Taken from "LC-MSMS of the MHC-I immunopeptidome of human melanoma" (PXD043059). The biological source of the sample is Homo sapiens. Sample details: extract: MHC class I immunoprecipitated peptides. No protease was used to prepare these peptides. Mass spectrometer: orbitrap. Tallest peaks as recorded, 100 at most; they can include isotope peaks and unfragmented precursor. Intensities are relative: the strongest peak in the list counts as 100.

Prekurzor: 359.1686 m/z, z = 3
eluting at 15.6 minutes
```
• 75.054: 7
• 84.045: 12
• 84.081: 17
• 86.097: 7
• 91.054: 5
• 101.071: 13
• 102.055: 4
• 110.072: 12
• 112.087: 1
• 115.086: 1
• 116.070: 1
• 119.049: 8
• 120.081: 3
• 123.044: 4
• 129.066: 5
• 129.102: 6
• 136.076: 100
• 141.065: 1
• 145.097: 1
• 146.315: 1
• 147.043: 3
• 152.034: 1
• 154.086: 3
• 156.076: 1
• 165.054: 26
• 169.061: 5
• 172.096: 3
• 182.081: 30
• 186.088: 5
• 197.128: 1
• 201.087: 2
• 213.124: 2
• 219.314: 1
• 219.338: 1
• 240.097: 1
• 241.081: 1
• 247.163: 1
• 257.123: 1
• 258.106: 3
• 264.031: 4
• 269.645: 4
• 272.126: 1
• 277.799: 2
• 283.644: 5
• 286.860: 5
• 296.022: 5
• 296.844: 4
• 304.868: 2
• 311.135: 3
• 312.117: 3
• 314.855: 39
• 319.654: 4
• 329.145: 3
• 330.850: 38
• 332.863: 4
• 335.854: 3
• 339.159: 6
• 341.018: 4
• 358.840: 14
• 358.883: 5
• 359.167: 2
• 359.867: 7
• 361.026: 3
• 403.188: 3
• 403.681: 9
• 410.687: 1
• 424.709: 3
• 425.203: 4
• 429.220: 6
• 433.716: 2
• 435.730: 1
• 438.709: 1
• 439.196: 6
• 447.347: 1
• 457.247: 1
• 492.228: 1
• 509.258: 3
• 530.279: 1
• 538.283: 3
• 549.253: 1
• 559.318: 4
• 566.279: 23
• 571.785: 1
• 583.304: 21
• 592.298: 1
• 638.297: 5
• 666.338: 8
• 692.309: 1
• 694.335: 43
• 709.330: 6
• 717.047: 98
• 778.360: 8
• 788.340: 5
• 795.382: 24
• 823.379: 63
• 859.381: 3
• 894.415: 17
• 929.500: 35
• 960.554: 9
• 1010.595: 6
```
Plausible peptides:
1. GQSRHQEAY [near certain, 99%]
Calculated monoisotopic mass: 1074.4843 Da; Precursor error: -0.3 ppm; Matched intensity: 46%; Protein's organism: Homo sapiens; Measured neutral mass: 1074.484 Da; Order not fixed by the main ion series: G1-Q2, S3-R4
Annotated peaks: 84.05 = immonium E-H2O | 101.07 = immonium Q | 102.06 = immonium E | 110.07 = immonium H | 112.09 = immonium R-NH3 | 136.08 = immonium Y | 169.06 = b2-NH3 | 182.08 = y1 | 186.09 = b2 | 283.64 = b5^2 | 311.14 = QEA-H2O internal | 329.15 = QEA internal | 339.16 = b6-NH3^2 | 359.17 = parent^3 | 403.19 = b7-H2O^2 | 403.68 = b7-NH3^2 | 429.22 = b4 | 438.71 = b8-H2O^2 | 439.20 = b8-NH3^2 | 509.26 = QSRH internal | 538.28 = a5 | 549.25 = b5-NH3 | 566.28 = b5 | 666.34 = a6 | 694.34 = b6 | 795.38 = a7 | 823.38 = b7 | 894.42 = b8